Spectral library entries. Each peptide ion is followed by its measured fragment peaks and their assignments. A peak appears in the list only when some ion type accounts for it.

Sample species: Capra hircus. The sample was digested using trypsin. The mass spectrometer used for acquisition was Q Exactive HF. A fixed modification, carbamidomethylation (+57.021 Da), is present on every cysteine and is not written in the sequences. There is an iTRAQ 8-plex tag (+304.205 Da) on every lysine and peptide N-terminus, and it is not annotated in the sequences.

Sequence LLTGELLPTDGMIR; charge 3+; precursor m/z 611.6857
102.055	250	E immonium
175.119	310	y1+
199.108	142	internal PT
271.177	92	y2-NH3+
371.153	88	internal PTDG
395.198	114	y7++
418.292	622	b1+
476.262	639	y4+
531.377	390	b2+
591.295	164	y5+
689.444	169	b4+
692.344	249	y6+
772.368	132	y7-NH3+
789.392	924	y7+
818.489	999	b5+
931.569	169	b6+
Assignment confidence: 99%

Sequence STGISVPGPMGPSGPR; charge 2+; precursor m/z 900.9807
112.087	41	R-NH3 immonium
127.087	24	internal PG-CO
155.082	39	internal PG
175.120	37	y1+
252.135	25	internal PGP
255.145	56	y2-NH3+
272.172	45	y2+
312.167	51	y3-NH3+
329.194	46	y3+
364.245	29	a1+
383.176	36	internal PGPM
392.241	210	b1+
440.195	61	internal PGPMG
465.292	24	a2+
475.280	53	b2-H2O+
493.288	67	b2+
496.253	69	y5-NH3+
513.278	69	y5+
527.229	24	internal PMGPSG
532.301	69	b3-H2O+
550.309	231	b3+
553.273	96	y6-NH3+
570.300	86	y6+
663.402	161	b4+
722.431	46	a5+
732.415	217	b5-H2O+
750.425	286	b5+
781.367	64	y8-NH3+
798.393	87	y8+
821.502	58	a6+
831.486	113	b6-H2O+
838.387	42	y9-NH3+
849.496	106	b6+
855.416	88	y9+
891.975	22	p-H2O++
934.458	30	y10-H2O+
935.440	309	y10-NH3+
952.467	999	y10+
1003.569	31	b8+
1034.510	23	y11-NH3+
1051.535	128	y11+
1138.568	322	y12+
1251.654	84	y13+
1308.674	199	y14+
1409.721	229	y15+
Assignment confidence: 99%